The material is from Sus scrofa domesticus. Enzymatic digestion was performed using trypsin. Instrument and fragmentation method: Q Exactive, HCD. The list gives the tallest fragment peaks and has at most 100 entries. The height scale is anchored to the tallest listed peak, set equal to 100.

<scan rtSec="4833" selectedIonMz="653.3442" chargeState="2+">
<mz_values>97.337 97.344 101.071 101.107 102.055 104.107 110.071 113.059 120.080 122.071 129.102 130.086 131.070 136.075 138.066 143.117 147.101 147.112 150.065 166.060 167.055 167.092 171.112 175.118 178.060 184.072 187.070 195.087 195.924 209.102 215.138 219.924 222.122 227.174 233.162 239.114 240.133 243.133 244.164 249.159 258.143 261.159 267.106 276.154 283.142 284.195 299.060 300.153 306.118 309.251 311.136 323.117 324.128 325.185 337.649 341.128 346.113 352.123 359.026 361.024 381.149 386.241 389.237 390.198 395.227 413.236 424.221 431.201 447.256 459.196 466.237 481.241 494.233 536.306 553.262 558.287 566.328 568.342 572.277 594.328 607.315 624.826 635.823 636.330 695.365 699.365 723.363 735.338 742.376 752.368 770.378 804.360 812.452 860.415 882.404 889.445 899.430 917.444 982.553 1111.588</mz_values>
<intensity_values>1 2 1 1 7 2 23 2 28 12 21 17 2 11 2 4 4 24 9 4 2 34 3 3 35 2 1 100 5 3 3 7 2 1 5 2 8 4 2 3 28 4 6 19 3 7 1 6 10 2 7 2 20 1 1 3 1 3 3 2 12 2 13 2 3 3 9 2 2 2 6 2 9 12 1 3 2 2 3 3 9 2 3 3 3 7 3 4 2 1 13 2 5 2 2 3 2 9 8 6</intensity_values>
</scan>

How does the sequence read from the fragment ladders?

Taking the precursor at m/z 653.3442 with its charge of 2+, we get a neutral mass of 1304.674 Da.

y ions in order from the C-terminus, measured from water plus a proton (19.018):
y1 147.112: +128.094 = K
y2 276.154: +129.042 = E
y3 389.237: +113.083 = L/I
y4 536.306: +147.069 = F
y5 699.365: +163.059 = Y
y6 812.452: +113.087 = L/I
y8 982.553: +170.101 = tentatively A + V, or G + L/I, order unknown
y9 1111.588: +129.035 = E
Beyond the last y ion, up to the whole peptide (MH+): 194.09 = tentatively G + H, or P + P, order unknown

b series (read from the N-terminus; start 1.007, a proton):
b2 195.087: +194.080 = tentatively G + H, order unknown
b3 324.128: +129.041 = E
b4 381.149: +57.021 = G
b5 494.233: +113.084 = L/I
b6 607.315: +113.082 = L/I
b7 770.378: +163.063 = Y
b8 917.444: +147.066 = F
From the final b ion to the whole peptide (MH+ minus water): 370.23 = a gap of unknown composition

The steps fix (194.080 Da)EGLLYFLEK, where a mass stands for residues that they leave open. L stands for leucine or isoleucine, which have the same mass.

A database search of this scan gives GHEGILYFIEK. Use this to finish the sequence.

GH weighs 194.080, for the gap of 194.080.
The peptide's calculated mass is 1304.676 Da.

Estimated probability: 99%
Annotated peaks: 195.087 [b_2] | 167.092 [a_2] | 258.143 [y_2-H2O] | 120.080 [imm. F] | 147.112 [y_1] | 110.071 [imm. H] | 129.102 [y_1-H2O] | 324.128 [b_3] | 276.154 [y_2] | 130.086 [y_1-NH3] | 770.378 [b_7] | 389.237 [y_3] | 381.149 [b_4] | 536.306 [y_4] | 136.075 [imm. Y] | 306.118 [b_3-H2O] | 917.444 [b_8] | 607.315 [b_6] | 494.233 [b_5] | 424.221 [int(LYF)] | 982.553 [y_8] | 699.365 [y_5] | 102.055 [imm. E] | 284.195 [int(GIL)] | 311.136 [int(YF)] | 466.237 [a_5] | 1111.588 [y_9] | 267.106 [int(HE)] | 300.153 [int(EGI)] | 812.452 [y_6] | 233.162 [int(FI-CO)] | 143.117 [int(GI-CO)] | 243.133 [int(IE)] | 261.159 [int(FI)] | 283.142 [int(YF-CO)] | 889.445 [a_8] | 215.138 [int(IE-CO)] | 413.236 [int(EGIL)] | 171.112 [int(GI)] | 447.256 [int(GILY)] | 390.198 [int(FIE)] | 624.826 [y_10²⁺] | 899.430 [b_8-H2O] | 239.114 [int(HE-CO)] | 101.107 [imm. K] | 187.070 [int(EG)] | 752.368 [b_7-H2O] | 227.174 [int(IL)] | 553.262 [int(YFIE)]